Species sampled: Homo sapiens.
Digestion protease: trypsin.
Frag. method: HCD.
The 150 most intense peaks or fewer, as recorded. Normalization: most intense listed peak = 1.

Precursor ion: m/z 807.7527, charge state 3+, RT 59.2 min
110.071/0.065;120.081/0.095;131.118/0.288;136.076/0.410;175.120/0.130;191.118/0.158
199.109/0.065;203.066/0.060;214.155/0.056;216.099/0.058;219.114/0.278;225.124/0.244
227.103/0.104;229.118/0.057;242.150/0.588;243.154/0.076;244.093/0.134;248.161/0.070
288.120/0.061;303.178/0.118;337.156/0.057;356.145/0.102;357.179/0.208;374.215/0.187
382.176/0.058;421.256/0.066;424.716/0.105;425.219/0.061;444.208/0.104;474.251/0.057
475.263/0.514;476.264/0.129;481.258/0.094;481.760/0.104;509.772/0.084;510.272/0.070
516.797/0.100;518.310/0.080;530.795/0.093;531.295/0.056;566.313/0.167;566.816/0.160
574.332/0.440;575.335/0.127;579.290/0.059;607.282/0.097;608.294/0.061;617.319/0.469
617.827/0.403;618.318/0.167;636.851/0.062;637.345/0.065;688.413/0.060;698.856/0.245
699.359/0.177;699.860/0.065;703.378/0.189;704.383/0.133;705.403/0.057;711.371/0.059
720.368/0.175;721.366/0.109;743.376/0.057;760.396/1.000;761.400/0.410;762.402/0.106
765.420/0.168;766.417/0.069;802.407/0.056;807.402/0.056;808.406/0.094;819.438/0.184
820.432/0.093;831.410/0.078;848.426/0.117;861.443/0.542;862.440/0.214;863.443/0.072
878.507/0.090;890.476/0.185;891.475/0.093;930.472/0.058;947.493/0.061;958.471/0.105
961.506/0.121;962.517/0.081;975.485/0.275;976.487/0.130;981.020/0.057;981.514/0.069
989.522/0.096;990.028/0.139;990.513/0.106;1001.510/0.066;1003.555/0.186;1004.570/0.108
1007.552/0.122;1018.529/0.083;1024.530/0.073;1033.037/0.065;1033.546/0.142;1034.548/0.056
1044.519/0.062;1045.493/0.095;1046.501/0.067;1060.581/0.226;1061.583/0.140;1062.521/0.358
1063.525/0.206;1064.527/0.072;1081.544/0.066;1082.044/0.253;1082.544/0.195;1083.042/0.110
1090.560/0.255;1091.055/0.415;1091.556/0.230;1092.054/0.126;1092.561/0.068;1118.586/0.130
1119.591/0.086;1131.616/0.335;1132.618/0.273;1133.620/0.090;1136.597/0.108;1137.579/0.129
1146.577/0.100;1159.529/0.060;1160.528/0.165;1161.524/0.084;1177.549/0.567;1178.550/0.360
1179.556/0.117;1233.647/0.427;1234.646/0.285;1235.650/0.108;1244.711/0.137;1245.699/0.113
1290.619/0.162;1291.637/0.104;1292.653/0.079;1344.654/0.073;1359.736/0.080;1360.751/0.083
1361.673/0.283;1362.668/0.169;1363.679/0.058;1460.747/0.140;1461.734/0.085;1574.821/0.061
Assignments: 175.120 y1, 303.178 y2, 374.215 y3, 475.263 y4, 574.332 y5, 703.378 y6, 760.396 y7, 861.443 y8, 975.485 y9, 1062.521 y10, 1177.549 y11, 1290.619 y12, 1361.673 y13, 1460.747 y14, 989.522 y19^2, 1033.037 y20^2, 1090.560 y21^2, 242.150 b2, 357.179 b3, 444.208 b4, 711.371 b7, 848.426 b8, 424.716 b8^2, 961.506 b9, 481.258 b9^2, 1060.581 b10, 530.795 b10^2, 1131.616 b11, 566.313 b11^2, 1244.711 b12, 1359.736 b13, 1024.530 b20^2, 743.376 y7-NH3, 958.471 y9-NH3, 1044.519 y10-H2O, 1045.493 y10-NH3, 1159.529 y11-H2O, 1160.528 y11-NH3, 1344.654 y13-NH3, 981.020 y19-NH3^2, 1081.544 y21-H2O^2, 1082.044 y21-NH3^2, 225.124 b2-NH3, 831.410 b8-NH3, 214.155 a2, 820.432 a8, 203.066 DS internal, 216.099 NT internal, 229.118 ID internal, 244.093 QD internal, 288.120 TGE internal, 421.256 VAHL internal, 518.310 PVAHL internal, 110.071 immonium H, 243.154 b2 M+1, 425.219 b8^2 M+1, 476.264 y4 M+1, 481.760 b9^2 M+1, 531.295 b10^2 M+1, 566.816 b11^2 M+1, 575.335 y5 M+1, 704.383 y6 M+1, 761.400 y7 M+1, 762.402 y7 M+2, 862.440 y8 M+1, 863.443 y8 M+2, 962.517 b9 M+1, 976.487 y9 M+1, 981.514 y19-NH3^2 M+1, 990.028 y19^2 M+1, 1033.546 y20^2 M+1, 1046.501 y10-NH3 M+1, 1061.583 b10 M+1, 1063.525 y10 M+1, 1064.527 y10 M+2, 1082.544 y21-NH3^2 M+1, 1083.042 y21-NH3^2 M+2, 1091.055 y21^2 M+1, 1091.556 y21^2 M+2, 1092.054 y21^2 M+3, 1132.618 b11 M+1, 1133.620 b11 M+2, 1161.524 y11-NH3 M+1, 1178.550 y11 M+1, 1179.556 y11 M+2, 1362.668 y13 M+1, 1363.679 y13 M+2
Best match: IQDSPVAHLVAIDSNTGEVTAQR, 0.99
Chemical formula: C102H169N31O37
Precursor error: +2.8 ppm
Matched intensity: 65%
Source protein: Protocadherin-12 (PCDH12, Q9NPG4)
Protein positions: 499-521
Measured neutral mass: 2420.236 Da